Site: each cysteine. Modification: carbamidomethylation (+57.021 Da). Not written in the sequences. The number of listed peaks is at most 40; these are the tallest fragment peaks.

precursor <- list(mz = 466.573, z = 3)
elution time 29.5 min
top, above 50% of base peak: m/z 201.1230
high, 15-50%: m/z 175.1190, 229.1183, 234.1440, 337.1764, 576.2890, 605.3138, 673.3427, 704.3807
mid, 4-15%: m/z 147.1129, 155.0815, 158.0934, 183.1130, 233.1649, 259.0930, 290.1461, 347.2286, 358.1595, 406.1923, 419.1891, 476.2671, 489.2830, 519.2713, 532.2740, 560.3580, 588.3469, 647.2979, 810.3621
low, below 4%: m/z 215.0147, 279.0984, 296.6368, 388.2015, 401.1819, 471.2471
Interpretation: GKGVFVYDIEDR (confident)
Modifications: none; Calculated monoisotopic mass: 1396.6987 Da; Cleavages seen: 7 of 11; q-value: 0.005; Precursor neutral mass: 1396.697 Da; Order not fixed by the main ion series: G1-F5
Matched peaks: 158.0934 is y1-NH3 | 175.1190 is y1 | 290.1461 is y2 | 401.1819 is y3-H2O | 419.1891 is y3 | 489.2830 is b5 | 532.2740 is y4 | 560.3580 is a6 | 588.3469 is b6 | 647.2979 is y5 | 810.3621 is y6

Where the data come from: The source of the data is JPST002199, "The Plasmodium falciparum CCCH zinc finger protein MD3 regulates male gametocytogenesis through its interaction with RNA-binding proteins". Experimental condition: organism: Plasmodium falciparum. The digestion used trypsin. Fragmentation was done with HCD.